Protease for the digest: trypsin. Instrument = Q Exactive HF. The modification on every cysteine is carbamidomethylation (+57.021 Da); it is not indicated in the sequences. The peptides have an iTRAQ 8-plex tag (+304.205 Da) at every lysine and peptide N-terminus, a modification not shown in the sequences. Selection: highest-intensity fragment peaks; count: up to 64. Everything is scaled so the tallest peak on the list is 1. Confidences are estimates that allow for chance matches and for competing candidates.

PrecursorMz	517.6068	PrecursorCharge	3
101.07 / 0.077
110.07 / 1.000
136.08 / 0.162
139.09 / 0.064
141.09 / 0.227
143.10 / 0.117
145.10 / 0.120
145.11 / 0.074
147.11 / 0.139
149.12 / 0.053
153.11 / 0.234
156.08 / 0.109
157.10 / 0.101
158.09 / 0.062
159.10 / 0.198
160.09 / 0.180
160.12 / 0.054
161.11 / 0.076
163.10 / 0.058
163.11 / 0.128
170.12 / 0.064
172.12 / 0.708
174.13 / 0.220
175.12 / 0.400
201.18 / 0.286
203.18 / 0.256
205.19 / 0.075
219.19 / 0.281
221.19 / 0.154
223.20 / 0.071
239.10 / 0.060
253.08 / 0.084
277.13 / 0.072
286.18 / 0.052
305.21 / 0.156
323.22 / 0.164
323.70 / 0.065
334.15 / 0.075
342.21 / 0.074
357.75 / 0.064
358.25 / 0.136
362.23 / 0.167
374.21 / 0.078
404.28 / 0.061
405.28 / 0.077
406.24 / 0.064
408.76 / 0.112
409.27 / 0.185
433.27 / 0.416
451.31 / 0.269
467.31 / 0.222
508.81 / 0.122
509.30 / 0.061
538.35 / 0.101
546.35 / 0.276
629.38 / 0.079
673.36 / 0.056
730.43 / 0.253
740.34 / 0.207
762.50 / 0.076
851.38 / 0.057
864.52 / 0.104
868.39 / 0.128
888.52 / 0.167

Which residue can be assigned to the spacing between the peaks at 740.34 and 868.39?
Measured gap 128.05 versus residue mass 128.06: a match to glutamine (Q).

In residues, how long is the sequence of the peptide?
It contains 11 residues.

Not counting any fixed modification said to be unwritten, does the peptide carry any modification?
No, none to report.

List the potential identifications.
1. GAIHQGYMVDR	firm

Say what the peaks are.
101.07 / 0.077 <imm. Q>
110.07 / 1.000 <imm. H>
136.08 / 0.162 <imm. Y>
139.09 / 0.064 <?>
141.09 / 0.227 <?>
143.10 / 0.117 <?>
145.10 / 0.120 <?>
145.11 / 0.074 <?>
147.11 / 0.139 <?>
149.12 / 0.053 <?>
153.11 / 0.234 <?>
156.08 / 0.109 <?>
157.10 / 0.101 <?>
158.09 / 0.062 <y1-NH3>
159.10 / 0.198 <?>
160.09 / 0.180 <?>
160.12 / 0.054 <?>
161.11 / 0.076 <?>
163.10 / 0.058 <?>
163.11 / 0.128 <?>
170.12 / 0.064 <?>
172.12 / 0.708 <?>
174.13 / 0.220 <?>
175.12 / 0.400 <y1>
201.18 / 0.286 <?>
203.18 / 0.256 <?>
205.19 / 0.075 <?>
219.19 / 0.281 <?>
221.19 / 0.154 <?>
223.20 / 0.071 <?>
239.10 / 0.060 <?>
253.08 / 0.084 <?>
277.13 / 0.072 <?>
286.18 / 0.052 <?>
305.21 / 0.156 <?>
323.22 / 0.164 <?>
323.70 / 0.065 <?>
334.15 / 0.075 <?>
342.21 / 0.074 <b4^2>
357.75 / 0.064 <?>
358.25 / 0.136 <?>
362.23 / 0.167 <b1>
374.21 / 0.078 <?>
404.28 / 0.061 <?>
405.28 / 0.077 <a2>
406.24 / 0.064 <b5^2>
408.76 / 0.112 <?>
409.27 / 0.185 <?>
433.27 / 0.416 <b2>
451.31 / 0.269 <?>
467.31 / 0.222 <?>
508.81 / 0.122 <?>
509.30 / 0.061 <?>
538.35 / 0.101 <?>
546.35 / 0.276 <b3>
629.38 / 0.079 <?>
673.36 / 0.056 <?>
730.43 / 0.253 <?>
740.34 / 0.207 <y6>
762.50 / 0.076 <?>
851.38 / 0.057 <y7-NH3>
864.52 / 0.104 <?>
868.39 / 0.128 <y7>
888.52 / 0.167 <?>

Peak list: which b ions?
b1, b2, b3, b4 and b5.

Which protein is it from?
Prophenoloxidase-1 (C7M84_021009, A0A3R7LRU7), residues 355 to 365 (other genes whose proteins hold it: 4).